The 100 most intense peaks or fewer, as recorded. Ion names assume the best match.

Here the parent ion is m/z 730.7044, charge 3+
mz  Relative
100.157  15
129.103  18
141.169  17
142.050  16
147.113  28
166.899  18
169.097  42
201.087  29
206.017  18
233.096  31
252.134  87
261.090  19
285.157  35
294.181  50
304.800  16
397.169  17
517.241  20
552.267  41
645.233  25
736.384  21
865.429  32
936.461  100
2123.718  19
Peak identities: y1+ +K 147.113 | y2+ +F 294.181 | y4+ +EE 552.267 | y6+ +AL 736.384 | y7+ +E 865.429 | y8+ +A 936.461 | b2+ +ME 261.090 | y1-H2O+ 129.103 | a2+ 233.096 | internal-PA 169.097 | internal-AE 201.087 | internal-NGI 285.157
Hits:
* MENGIVDLPATLAEALEEFK (0.90)
Modifications: none
Theoretical neutral mass: 2189.0926 Da
Intensity explained: 62%
Bond coverage: 7 of 19
Organism: Bacillus subtilis
Residues whose order the peaks leave open: M1-E2, N3-L12, A15-L16

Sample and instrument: The sample analysed here came from Bacillus subtilis subsp. subtilis str. 168. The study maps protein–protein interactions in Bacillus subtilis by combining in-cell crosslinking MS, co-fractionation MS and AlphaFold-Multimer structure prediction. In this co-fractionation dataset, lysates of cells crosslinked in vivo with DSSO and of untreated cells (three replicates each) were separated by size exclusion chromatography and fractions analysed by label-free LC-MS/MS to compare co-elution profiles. Experimental condition: strain: 168. Enzyme: trypsin. The mass spectrometer was Q Exactive.